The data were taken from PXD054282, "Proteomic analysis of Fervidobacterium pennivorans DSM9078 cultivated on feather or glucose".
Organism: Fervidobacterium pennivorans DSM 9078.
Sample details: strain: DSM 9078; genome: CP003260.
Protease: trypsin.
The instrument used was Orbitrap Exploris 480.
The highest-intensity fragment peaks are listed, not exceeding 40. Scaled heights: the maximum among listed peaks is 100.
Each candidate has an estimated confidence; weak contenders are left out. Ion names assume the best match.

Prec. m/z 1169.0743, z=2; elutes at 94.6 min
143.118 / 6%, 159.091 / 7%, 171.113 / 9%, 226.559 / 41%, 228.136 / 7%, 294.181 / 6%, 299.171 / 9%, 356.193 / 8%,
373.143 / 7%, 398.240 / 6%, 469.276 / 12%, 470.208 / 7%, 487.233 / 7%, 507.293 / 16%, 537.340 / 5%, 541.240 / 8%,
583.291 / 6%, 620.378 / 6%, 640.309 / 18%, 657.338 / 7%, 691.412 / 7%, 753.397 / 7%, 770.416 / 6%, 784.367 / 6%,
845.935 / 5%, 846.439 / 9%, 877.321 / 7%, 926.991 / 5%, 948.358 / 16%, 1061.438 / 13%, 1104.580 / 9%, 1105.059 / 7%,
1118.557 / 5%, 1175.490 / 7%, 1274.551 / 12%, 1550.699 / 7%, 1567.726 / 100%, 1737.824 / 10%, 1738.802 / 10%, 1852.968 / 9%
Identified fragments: 294.181 y2 +FK, 507.293 y4 +NV, 620.378 y5 +I, 691.412 y6 +A, 1567.726 y13, 784.367 y13(2+), 1737.824 y15 +GI, 171.113 b2 +AV, 398.240 b4 +LN, 469.276 b5 +A, 657.338 b7 +MG, 770.416 b8 +I, 1550.699 y13-NH3, 583.291 b6-NH3, 640.309 b7-NH3, 753.397 b8-NH3, 143.118 a2, 228.136 int. LN, 299.171 int. LNA
Top hit: AVLNAMGIPYENDEEAINVFK (very strong, 99%)
Elemental formula: C104H161N25O34S
Precursor error: -0.8 ppm
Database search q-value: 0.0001
Protein match: Na+-transporting NADH:ubiquinone oxidoreductase, subunit NqrC (Ferpe_0908, H9UBX6)
Taxon: Fervidobacterium pennivorans
Order not shown by the fragments: A1-V2, L3-N4, P9-E15, N18-V19, F20-K21